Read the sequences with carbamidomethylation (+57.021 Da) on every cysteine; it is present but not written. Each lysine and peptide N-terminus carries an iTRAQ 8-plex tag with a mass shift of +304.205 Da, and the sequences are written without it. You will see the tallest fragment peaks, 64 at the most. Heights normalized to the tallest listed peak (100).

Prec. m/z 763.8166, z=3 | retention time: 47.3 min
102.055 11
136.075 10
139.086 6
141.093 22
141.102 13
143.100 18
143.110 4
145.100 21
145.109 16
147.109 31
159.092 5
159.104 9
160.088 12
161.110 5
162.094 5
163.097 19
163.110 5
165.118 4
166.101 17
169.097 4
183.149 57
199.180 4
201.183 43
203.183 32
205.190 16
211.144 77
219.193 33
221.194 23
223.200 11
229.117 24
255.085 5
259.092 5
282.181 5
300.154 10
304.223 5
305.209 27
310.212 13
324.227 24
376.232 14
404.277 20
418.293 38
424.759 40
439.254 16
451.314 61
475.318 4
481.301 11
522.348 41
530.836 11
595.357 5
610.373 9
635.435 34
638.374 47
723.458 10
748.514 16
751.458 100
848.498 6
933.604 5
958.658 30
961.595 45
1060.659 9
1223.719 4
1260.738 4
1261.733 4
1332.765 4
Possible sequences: {"LGYIPIVEAAPLIIAK": 0.99}
Calculated mass: 2288.4333 Da; Error: -2.3 ppm; Matched intensity: 45%; Protein match: Bicarbonate transport system substrate-binding protein (MAE_19990, B0JXJ4); Location: 65-80; Measured neutral mass: 2288.428 Da
Peak annotations:
102.055,Imm-E
136.075,Imm-Y
300.154,VEA internal
305.209,tag ion
310.212,PIV internal
324.227,IPI internal
418.293,b1
439.254,PIVE internal
451.314,y1
475.318,b2
522.348,y2
610.373,a3
635.435,y3
638.374,b3
748.514,y4
751.458,b4
933.604,a6
958.658,y6
961.595,b6
1060.659,b7
1260.738,b9
1261.733,b9 M+1

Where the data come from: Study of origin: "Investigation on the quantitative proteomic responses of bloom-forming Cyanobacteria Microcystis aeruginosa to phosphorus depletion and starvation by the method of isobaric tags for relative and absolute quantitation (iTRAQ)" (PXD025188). The sample was prepared from Microcystis aeruginosa. Experimental condition: strain: FACHB-905; material: cells; medium: BG-11 with varied phosphorus; time: 7 days; mixed conditions: phosphorus 5.4 mg/L (2 replicates), 0.054 mg/L (3 replicates), 0 mg/L (3 replicates); fraction: SCX fraction 6. The digesting enzyme was trypsin. Acquisition details: instrument Q Exactive HF, fragmentation HCD.